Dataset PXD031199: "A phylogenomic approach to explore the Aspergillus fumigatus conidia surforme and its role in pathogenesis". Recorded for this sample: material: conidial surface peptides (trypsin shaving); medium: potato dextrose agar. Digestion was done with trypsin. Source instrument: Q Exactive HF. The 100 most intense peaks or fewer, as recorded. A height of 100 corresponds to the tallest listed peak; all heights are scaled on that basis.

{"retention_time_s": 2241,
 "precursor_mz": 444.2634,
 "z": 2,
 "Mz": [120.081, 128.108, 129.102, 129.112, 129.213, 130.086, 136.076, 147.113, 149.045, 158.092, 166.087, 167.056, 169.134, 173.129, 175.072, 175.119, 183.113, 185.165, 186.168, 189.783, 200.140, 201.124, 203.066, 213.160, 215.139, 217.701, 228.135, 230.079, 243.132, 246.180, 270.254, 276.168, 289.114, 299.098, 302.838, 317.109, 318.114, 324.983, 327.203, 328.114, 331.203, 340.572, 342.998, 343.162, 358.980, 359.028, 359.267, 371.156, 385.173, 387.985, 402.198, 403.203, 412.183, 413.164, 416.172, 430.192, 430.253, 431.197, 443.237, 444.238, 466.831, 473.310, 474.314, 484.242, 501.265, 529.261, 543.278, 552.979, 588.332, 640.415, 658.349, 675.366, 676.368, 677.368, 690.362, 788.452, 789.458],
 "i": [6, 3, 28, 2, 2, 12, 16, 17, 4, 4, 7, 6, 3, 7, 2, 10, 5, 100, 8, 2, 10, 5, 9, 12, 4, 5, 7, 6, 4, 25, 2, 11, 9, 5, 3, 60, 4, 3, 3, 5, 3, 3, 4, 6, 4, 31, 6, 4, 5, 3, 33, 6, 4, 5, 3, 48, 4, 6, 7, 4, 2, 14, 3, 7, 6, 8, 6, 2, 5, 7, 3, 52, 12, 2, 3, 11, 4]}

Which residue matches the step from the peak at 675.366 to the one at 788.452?
Observed difference: 113.086. Matching residue: leucine or isoleucine (L/I). Residue mass: 113.084.

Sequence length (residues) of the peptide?
8 amino acid residues.

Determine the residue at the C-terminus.
The residue is lysine (K).

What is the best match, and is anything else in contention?
VISDNLVK (very strong, 99%)

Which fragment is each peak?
[(129.10, "y1-H2O"), (130.09, "y1-NH3"), (147.11, "y1"), (185.17, "a2"), (186.17, "a2 isotope"), (213.16, "b2"), (246.18, "y2"), (299.10, "int(SDN-H2O)"), (317.11, "int(SDN)"), (318.11, "int(SDN) isotope"), (327.20, "int(NLV)"), (343.16, "int(DNL)"), (359.27, "y3"), (430.19, "int(ISDN)"), (431.20, "int(ISDN) isotope"), (473.31, "y4"), (474.31, "y4 isotope"), (501.27, "a5"), (529.26, "b5"), (588.33, "y5"), (658.35, "y6-NH3"), (675.37, "y6"), (676.37, "y6 isotope"), (677.37, "y6 2nd isotope"), (788.45, "y7"), (789.46, "y7 isotope")]

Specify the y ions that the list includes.
y1, y2, y3, y4, y5, y6 and y7.